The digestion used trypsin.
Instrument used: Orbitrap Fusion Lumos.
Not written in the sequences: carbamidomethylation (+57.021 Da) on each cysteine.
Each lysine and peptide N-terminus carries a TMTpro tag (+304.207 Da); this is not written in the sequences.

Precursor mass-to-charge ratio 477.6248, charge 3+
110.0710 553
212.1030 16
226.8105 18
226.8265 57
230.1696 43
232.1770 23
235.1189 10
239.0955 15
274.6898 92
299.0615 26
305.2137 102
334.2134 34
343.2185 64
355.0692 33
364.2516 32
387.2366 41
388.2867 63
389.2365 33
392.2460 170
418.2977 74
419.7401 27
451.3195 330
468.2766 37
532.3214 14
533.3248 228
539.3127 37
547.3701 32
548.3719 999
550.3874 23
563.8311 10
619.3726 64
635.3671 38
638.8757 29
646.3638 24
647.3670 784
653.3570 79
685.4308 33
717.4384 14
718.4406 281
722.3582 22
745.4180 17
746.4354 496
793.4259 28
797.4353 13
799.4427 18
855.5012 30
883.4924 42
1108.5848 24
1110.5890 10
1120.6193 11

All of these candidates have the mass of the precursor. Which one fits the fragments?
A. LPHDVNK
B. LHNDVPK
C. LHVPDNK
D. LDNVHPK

D
b and y ions with a match: 2 for A, 5 for B, 2 for C and 10 for D.

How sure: very strong
Ions assigned: {"451.3195": "y1", "548.3719": "y2", "274.6898": "y2 2+", "685.4308": "y3", "343.2185": "y3 2+", "418.2977": "b1", "533.3248": "b2", "647.3670": "b3", "746.4354": "b4", "883.4924": "b5", "619.3726": "a3", "718.4406": "a4", "855.5012": "a5", "235.1189": "int HP", "110.0710": "imm(H)", "305.2137": "cleaved tag"}